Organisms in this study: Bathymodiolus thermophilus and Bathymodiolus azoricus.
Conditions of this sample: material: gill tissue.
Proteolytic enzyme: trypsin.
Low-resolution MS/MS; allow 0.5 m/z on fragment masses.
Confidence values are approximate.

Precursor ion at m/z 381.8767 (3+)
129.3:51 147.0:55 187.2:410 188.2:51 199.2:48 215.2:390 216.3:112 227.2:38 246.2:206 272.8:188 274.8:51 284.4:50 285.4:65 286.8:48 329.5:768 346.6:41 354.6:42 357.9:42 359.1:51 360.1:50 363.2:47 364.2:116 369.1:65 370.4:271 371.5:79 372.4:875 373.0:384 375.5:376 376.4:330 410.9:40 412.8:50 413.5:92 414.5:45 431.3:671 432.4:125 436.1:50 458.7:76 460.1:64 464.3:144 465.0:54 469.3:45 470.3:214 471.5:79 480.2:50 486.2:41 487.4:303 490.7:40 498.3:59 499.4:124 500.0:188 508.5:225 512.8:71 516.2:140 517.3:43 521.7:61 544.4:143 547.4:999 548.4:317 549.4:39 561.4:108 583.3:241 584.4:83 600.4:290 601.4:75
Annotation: [(431.3, "y3"), (544.4, "y4"), (272.8, "y4++"), (329.5, "y5++"), (508.5, "y8++"), (372.4, "b3"), (487.4, "b4"), (600.4, "b5"), (469.3, "b4-H2O"), (470.3, "b4-NH3"), (583.3, "b5-NH3"), (499.4, "b8++ or y8-H2O++"), (432.4, "y3 M+1"), (471.5, "b4-NH3 M+1"), (584.4, "b5-NH3 M+1"), (601.4, "b5 M+1")]
Best match: KQDDLIFHK, very high
Monoisotopic mass: 1142.6084 Da | Precursor mass error: -0.1 ppm | Share of listed intensity explained: 42% | Neutral mass: 1142.608 Da | Order not shown by the fragments: Q2-D3, F7-K9